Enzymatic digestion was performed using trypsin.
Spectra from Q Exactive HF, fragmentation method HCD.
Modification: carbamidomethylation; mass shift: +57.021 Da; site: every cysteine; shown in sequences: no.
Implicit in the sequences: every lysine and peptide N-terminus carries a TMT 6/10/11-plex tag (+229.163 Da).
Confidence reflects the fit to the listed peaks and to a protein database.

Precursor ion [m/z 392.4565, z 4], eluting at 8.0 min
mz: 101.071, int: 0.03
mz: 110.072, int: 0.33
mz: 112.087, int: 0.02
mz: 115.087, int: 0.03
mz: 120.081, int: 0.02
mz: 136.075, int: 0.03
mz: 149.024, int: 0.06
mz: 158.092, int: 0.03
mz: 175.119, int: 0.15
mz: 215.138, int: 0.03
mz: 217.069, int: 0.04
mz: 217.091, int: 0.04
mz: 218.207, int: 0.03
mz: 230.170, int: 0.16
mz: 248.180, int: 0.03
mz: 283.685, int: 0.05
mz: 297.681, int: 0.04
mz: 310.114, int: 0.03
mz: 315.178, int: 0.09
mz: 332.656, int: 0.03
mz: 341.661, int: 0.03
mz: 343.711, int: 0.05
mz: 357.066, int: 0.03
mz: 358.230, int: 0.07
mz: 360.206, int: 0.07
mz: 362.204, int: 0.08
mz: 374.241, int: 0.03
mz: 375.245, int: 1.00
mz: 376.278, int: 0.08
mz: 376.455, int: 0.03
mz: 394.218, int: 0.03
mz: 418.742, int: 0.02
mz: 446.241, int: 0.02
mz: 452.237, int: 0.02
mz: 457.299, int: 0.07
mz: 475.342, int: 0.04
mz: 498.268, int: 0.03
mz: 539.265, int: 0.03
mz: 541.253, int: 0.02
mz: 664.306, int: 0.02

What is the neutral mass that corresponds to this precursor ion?
It comes to 1565.797 Da, via (m/z − 1.00728) × 4.

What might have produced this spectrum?
- QVHEIQSHM(+15.99)GR - very strong

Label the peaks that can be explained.
101.071,imm(Q)
110.072,imm(H)
112.087,imm(R-NH3)
158.092,y1-NH3
175.119,y1
230.170,intact tag
297.681,b3^2
315.178,y3-CH4SO
358.230,b1
362.204,b4^2
376.455,precursor-CH4SO^4
418.742,b5^2
452.237,y4-CH4SO
457.299,b2

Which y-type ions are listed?
y1.

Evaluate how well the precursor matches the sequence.
A theoretical m/z of 392.4557 puts the error at +2.1 ppm.

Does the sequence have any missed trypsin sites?
No, none.

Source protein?
Golgi SNAP receptor complex member 2 (Gosr2, O35165), residues 11 to 21.